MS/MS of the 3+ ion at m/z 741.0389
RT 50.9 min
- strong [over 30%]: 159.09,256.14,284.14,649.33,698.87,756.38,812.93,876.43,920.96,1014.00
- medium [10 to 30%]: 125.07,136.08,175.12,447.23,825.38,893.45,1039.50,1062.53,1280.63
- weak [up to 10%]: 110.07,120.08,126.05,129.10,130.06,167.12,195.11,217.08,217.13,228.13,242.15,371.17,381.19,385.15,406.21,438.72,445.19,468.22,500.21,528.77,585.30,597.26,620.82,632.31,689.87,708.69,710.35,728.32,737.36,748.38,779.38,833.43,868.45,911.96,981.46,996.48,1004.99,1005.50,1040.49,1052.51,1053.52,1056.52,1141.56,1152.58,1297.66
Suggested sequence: PPWSELDVGALYPFSRSGSR (prob. 0.99)
PTMs: none; Molecular formula: C101H149N27O30; Mass error: -0.7 ppm; Share of listed intensity explained: 89%; Bonds covered: 15 of 19
Annotated peaks: {"120.08": "imm F", "136.08": "imm Y", "159.09": "imm W", "167.12": "a2", "175.12": "y1", "195.11": "b2", "217.08": "internal SE", "228.13": "internal VGA", "242.15": "internal GAL", "256.14": "internal PW-28", "284.14": "internal PW", "371.17": "internal PWS", "381.19": "b3", "406.21": "y4", "438.72": "y8-17^2", "445.19": "internal SELD", "447.23": "y8^2", "468.22": "b4", "500.21": "internal PWSE", "528.77": "y9^2", "597.26": "b5", "620.82": "y11^2", "632.31": "y6-17", "649.33": "y6", "689.87": "y13-18^2", "698.87": "y13^2", "708.69": "y19^3", "710.35": "b6", "728.32": "internal PWSELD", "756.38": "y14^2", "779.38": "y7-17", "812.93": "y15^2", "825.38": "b7", "868.45": "y16-18^2", "876.43": "y8-17", "893.45": "y8", "911.96": "y17-18^2", "920.96": "y17^2", "981.46": "b9", "1004.99": "y18-18^2", "1005.50": "y18-17^2", "1014.00": "y18^2", "1039.50": "y9-17", "1052.51": "b10", "1053.52": "y19-18^2", "1056.52": "y9", "1062.53": "y19^2", "1152.58": "y10-17", "1280.63": "y12-17", "1297.66": "y12"}

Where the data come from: Experimental condition: run type: standard. Peptides were fragmented with HCD. Origin: chemical peptide synthesis.